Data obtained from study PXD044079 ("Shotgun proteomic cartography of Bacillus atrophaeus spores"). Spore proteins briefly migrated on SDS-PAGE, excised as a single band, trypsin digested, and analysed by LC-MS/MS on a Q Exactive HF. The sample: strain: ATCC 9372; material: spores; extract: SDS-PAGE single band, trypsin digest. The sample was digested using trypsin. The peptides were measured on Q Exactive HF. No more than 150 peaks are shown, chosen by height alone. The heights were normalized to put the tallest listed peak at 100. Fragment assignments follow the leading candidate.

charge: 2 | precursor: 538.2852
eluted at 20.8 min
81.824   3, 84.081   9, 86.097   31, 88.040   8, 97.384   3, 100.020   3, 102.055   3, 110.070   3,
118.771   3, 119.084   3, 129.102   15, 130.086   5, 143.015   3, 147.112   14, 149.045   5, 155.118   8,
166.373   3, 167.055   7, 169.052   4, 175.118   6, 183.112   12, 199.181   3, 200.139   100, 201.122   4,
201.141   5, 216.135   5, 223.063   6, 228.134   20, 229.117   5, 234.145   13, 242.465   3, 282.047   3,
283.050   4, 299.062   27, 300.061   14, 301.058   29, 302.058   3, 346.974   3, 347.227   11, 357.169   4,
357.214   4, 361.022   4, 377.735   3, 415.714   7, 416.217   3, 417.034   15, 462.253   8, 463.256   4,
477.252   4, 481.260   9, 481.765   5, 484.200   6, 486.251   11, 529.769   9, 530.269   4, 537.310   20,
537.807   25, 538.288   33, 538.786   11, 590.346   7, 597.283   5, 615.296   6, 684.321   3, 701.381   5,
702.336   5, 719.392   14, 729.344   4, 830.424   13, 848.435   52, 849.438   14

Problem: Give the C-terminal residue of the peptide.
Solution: K (lysine).

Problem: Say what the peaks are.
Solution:
imm. K-17	84.081
imm. L/I	86.097
imm. D	88.040
imm. E	102.055
y(1)-18	129.102
y(1)-17	130.086
y(1)	147.112
internal IS-18	183.112
a(2)	200.139
internal IS	201.122
a(2) isotope	201.141
y(2)-18	216.135
b(2)	228.134
internal DI	229.117
y(2)	234.145
y(3)	347.227
internal KDI	357.214
y(7)-18^2+	415.714
y(7)-18^2+ isotope	416.217
y(4)	462.253
y(4) isotope	463.256
y(8)^2+	481.260
y(8)^2+ isotope	481.765
internal EKDI	486.251
precursor-17^2+	529.769
precursor-17^2+ isotope	530.269
y(5)	590.346
b(5)-17	597.283
y(6)-18	701.381
y(6)	719.392
b(6)	729.344
y(7)-18	830.424
y(7)	848.435
y(7) isotope	849.438

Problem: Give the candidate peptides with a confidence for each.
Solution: NIEEKDISK
Confidence: 99%

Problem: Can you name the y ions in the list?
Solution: y1, y2, y3, y4, y5, y6, y7 and y8.

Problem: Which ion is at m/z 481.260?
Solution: The signal at m/z 481.260 is annotated y(8)^2+: the last 8 residues (IEEKDISK), charge 2+.